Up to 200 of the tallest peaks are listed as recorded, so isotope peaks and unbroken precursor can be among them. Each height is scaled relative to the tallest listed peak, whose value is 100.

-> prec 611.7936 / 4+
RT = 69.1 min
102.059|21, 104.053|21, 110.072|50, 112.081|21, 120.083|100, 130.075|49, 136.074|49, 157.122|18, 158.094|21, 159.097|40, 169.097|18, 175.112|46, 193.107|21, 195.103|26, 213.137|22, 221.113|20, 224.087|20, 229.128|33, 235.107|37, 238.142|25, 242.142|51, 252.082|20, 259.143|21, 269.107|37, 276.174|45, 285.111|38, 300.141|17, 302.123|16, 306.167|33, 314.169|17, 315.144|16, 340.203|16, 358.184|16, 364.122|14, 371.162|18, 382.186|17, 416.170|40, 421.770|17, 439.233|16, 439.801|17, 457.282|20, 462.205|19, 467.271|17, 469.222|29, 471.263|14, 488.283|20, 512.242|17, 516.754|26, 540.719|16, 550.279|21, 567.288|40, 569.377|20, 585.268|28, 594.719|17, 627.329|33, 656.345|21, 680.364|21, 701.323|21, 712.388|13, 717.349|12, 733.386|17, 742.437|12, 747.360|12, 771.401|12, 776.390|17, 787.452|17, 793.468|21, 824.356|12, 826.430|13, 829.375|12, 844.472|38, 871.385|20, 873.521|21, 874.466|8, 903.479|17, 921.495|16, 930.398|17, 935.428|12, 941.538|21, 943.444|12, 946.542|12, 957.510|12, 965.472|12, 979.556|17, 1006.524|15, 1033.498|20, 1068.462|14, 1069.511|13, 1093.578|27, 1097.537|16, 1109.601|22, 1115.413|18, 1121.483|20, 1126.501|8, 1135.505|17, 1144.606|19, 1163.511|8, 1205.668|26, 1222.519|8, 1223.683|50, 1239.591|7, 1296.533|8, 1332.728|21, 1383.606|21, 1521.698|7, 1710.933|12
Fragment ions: 120.083 Imm-F, 110.072 Imm-H, 130.075 y2-NH3(2+), 136.074 Imm-Y, 567.288 y4, 416.170 b3, 269.107 b2, 1093.578 y9, 104.053 Imm-M, 158.094 y1-NH3, 259.143 y2-NH3, 680.364 y5, 793.468 y6, 1135.505 b18(2+), 540.719 b8(2+), 439.233 y3, 1126.501 b18-H2O(2+)
Best hit: MHFWDFSEDRDGKLIQYTR
Match probability: 0.90
Other possibilities: -
Formula: C110H158N30O32S | Bonds covered: 9 of 18 | Protein's organism: Corynebacterium glutamicum | Neutral mass: 2443.145 Da | Order taken from the database: M1-H2, W4-E8, D9-R10, D11-K13, Y17-T18

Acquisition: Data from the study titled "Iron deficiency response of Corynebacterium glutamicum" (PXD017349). Sample: Corynebacterium glutamicum ATCC 13032. The study examines how the soil bacterium Corynebacterium glutamicum adjusts its proteome to iron limitation during growth in glucose minimal medium. Wild-type cells were grown with regular (36 µM) or low (1 µM) iron in biological triplicates, with technical replicates, and harvested in late exponential phase. They were analysed by shotgun nanoLC-MS/MS and SWATH-MS quantification. The sample: strain: ATCC 13032; genotype: wild type; material: cells; medium: glucose minimal medium; time: late exponential phase; treatment: regular iron; dose: 36 µM iron. Enzymatic digestion was performed using trypsin. Measured on TripleTOF 6600.